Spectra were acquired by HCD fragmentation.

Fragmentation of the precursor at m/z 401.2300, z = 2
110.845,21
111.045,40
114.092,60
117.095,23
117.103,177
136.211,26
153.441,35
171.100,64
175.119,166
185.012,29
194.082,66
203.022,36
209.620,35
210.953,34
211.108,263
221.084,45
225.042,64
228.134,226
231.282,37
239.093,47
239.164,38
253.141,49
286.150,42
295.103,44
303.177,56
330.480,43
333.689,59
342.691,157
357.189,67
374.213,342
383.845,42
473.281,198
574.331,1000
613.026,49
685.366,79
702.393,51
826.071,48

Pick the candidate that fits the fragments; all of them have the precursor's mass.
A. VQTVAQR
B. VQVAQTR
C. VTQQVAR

Option A. Match counts for b and y ions: 7 for A, 4 for B and 3 for C.

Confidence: 0.90
Annotated peaks:
175.119	y1
303.177	y2
374.213	y3
473.281	y4
574.331	y5
702.393	y6
228.134	b2
286.150	y2-17
357.189	y3-17
685.366	y6-17
342.691	y6-18^2+
211.108	b2-17